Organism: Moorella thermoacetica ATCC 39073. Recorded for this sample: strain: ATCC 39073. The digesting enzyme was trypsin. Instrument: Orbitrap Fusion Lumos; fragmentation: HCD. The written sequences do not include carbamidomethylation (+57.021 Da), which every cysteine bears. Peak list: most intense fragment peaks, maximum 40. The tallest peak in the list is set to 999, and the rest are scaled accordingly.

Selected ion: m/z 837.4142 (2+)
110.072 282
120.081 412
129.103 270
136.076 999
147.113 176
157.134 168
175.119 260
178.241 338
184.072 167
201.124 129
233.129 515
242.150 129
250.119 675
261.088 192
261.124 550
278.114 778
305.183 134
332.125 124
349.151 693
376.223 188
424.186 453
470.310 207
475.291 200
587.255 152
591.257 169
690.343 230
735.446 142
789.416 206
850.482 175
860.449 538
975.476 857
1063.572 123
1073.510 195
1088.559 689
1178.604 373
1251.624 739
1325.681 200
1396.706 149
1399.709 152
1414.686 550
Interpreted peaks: 120.08 is F immonium | 129.10 is y1-H2O | 136.08 is Y immonium | 147.11 is y1 | 201.12 is y2-NH3 | 250.12 is a2 | 261.09 is b2-NH3 | 278.11 is b2 | 305.18 is y3 | 332.13 is b3-NH3 | 349.15 is b3 | 376.22 is y4 | 475.29 is y5 | 690.34 is y14-NH3++ | 735.45 is y7 | 850.48 is y8 | 1063.57 is y11 | 1178.60 is y12 | 1325.68 is y13 | 1396.71 is y14
Best hit: NYAFN[+0.9840]GGVDFIVASAK (confidence 0.99)
Calculated monoisotopic mass: 1672.8097 Da
Mass error: +2.5 ppm
Share of listed intensity explained: 47%
Bonds covered: 10 of 15
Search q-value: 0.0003
Observed mass: 1672.814 Da
Order not fixed by the main ion series: N1-Y2, G6-V8, F10-I11, S14-A15